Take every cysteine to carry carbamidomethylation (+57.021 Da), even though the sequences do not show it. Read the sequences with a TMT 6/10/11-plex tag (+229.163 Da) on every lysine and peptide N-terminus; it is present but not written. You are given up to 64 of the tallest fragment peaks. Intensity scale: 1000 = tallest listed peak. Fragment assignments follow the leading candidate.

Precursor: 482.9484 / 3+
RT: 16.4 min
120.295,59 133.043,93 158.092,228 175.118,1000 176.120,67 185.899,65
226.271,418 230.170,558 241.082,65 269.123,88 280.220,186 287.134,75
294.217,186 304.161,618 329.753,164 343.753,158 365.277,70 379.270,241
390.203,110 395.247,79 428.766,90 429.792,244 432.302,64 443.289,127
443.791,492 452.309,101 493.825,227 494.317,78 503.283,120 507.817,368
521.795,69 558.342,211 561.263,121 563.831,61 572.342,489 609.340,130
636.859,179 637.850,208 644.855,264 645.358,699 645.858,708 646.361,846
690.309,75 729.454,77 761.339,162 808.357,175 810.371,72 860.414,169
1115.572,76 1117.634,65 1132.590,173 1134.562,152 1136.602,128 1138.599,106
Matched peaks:
ion	m/z
y_1	175.118
y_2	304.161
y_4	561.263
y_5	690.309
y_6	761.339
y_7	860.414
b_1²⁺	294.217
b_2²⁺	343.753
b_3²⁺	379.270
b_4²⁺	443.791
b_5²⁺	507.817
b_6²⁺	572.342
b_7²⁺	636.859
y_1-NH3	158.092
y_2-NH3	287.134
b_6-NH3²⁺	563.831
intact tag	230.170
y_1 13C	176.120
Leading candidate: KVAEQEER
Reliability: 0.99
Elemental formula: C56[13C]8H109N15[15N]2O20
Theoretical neutral mass: 1445.8244 Da
Share of listed intensity explained: 44%
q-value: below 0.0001
From protein: Sorting nexin-29 (SNX29, Q8TEQ0)
Precursor neutral mass: 1445.823 Da
Order taken from the database: none

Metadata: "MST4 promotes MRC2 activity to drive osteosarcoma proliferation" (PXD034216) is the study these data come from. The sample comes from Homo sapiens. Sample details: strain: SaOS-2; material: osteosarcoma cells; tmt mix: MST4 overexpression and empty vector control, three replicates each. The enzyme used for digestion was trypsin. Spectra were acquired by HCD fragmentation; the instrument was Orbitrap Fusion.